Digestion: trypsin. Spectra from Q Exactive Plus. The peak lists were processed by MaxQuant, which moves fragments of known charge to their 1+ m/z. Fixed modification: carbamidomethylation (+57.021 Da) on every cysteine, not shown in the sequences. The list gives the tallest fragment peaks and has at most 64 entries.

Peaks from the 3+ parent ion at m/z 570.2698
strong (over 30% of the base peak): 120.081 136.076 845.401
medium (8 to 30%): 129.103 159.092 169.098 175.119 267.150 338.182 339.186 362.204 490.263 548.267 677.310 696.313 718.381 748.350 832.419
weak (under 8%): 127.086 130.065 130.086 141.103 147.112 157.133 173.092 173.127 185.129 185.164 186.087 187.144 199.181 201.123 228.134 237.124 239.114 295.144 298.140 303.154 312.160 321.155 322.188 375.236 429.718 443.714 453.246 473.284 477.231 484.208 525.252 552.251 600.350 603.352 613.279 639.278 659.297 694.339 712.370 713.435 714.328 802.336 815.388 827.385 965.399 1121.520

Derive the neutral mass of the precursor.
1707.788 Da, which is the difference m/z − 1.00728 multiplied by 3.

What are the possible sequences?
HTLTCTYNDLDTVR (confidence 99%)

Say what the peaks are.
Imm-Y 136.076, y1 175.119, y4-NH3++ 237.124, b2 239.114, b5-H2O++ 298.140, y3 375.236, b4 453.246, y4 490.263, y5 603.352, b5 613.279, b6-H2O 696.313, b6 714.328, y6 718.381, y7-NH3 815.388, y7 832.419

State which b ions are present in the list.
b2, b4, b5 and b6.